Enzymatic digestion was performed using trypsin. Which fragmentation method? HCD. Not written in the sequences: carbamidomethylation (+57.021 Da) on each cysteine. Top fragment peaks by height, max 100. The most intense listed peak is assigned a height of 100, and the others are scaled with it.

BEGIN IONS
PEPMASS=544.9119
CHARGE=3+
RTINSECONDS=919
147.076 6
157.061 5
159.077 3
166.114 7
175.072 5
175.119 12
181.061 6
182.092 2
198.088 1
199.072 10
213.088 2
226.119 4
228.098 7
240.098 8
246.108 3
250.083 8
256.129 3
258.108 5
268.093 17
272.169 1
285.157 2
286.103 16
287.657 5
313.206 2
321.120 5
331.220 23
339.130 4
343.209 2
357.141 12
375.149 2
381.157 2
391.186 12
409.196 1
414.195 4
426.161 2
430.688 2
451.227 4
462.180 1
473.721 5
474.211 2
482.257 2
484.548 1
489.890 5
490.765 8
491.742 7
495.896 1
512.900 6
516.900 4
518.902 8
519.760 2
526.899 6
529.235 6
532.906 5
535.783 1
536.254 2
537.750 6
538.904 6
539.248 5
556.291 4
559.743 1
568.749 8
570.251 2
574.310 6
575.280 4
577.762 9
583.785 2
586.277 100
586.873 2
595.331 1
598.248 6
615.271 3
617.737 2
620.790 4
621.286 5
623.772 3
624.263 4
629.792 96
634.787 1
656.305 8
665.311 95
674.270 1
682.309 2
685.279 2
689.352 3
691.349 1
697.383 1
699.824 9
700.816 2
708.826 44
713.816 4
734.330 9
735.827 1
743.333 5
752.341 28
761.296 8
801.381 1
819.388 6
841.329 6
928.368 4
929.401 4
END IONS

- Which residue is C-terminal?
  Arginine (R)

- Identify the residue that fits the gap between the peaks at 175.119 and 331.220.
  They sit 156.101 apart, and that matches arginine (R) (residue mass 156.101).

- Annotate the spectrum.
  175.119 -> y(1)+; 331.220 -> y(2)+; 166.114 -> y(2)++; 574.310 -> y(4)+; 287.657 -> y(4)++; 409.196 -> y(6)++; 473.721 -> y(7)++; 537.750 -> y(8)++; 586.277 -> y(9)++; 629.792 -> y(10)++; 665.311 -> y(11)++; 708.826 -> y(12)++; 752.341 -> y(13)++; 375.149 -> b(4)+; 462.180 -> b(5)+; 556.291 -> y(4)-H2O+; 929.401 -> y(7)-NH3+; 529.235 -> y(8)-NH3++; 577.762 -> y(9)-NH3++; 620.790 -> y(10)-H2O++; 656.305 -> y(11)-H2O++; 699.824 -> y(12)-H2O++; 743.333 -> y(13)-H2O++; 199.072 -> b(2)-H2O+; 286.103 -> b(3)-H2O+; 357.141 -> b(4)-H2O+; 538.904 -> precursor-H2O+++; 147.076 -> int(SS-CO); 157.061 -> int(SS-H2O); 159.077 -> int(SA); 175.072 -> int(SS); 226.119 -> int(PQ); 228.098 -> int(SSA-H2O); 240.098 -> int(QE-H2O); 246.108 -> int(SSA); 256.129 -> int(ASP); 258.108 -> int(QE); 598.248 -> int(PQEQD); 621.286 -> y(10)-H2O++ 13C

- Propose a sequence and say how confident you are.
  1) [Acetyl]-SSSASPQEQDQDRR - 0.99